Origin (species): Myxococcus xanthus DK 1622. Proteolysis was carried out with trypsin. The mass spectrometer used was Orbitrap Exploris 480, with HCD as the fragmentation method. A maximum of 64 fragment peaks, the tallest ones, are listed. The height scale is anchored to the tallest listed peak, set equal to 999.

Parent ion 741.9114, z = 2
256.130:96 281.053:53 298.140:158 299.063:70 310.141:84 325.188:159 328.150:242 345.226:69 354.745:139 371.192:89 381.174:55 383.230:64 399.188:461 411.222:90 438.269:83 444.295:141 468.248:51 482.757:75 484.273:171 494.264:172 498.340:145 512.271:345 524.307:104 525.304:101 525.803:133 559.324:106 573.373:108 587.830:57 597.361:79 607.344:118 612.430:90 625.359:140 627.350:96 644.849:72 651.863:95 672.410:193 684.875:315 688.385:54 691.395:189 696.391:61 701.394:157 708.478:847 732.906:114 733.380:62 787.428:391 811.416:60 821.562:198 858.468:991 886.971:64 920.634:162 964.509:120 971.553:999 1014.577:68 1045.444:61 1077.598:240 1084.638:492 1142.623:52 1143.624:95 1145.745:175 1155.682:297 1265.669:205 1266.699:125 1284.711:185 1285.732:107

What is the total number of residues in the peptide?
Residue count: 14.

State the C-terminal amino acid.
The residue is arginine (R).

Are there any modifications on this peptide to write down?
No, none.

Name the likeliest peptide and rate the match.
TPEALLADLDVLGR
Estimated probability: 0.99

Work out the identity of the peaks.
971.553: y_9; 858.468: y_8; 1084.638: y_10; 399.188: b_4; 787.428: y_7; 512.271: b_5; 1155.682: y_11; 328.150: b_3; 672.410: y_6; 691.395: y_13(2+); 1284.711: y_12; 494.264: b_5-H2O; 298.140: internal-PEA; 444.295: y_4; 625.359: b_6; 1266.699: y_12-H2O; 607.344: b_6-H2O; 732.906: precursor-H2O(2+); 559.324: y_5; 524.307: internal-PEALL; 411.222: internal-PEAL; 371.192: a_4; 310.141: b_3-H2O; 597.361: a_6; 345.226: y_3; 696.391: b_7; 811.416: b_8; 381.174: b_4-H2O

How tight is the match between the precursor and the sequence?
Against the calculated m/z of 741.9118, the error is -0.5 ppm.

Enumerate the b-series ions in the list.
b3, b4, b5, b6, b7 and b8.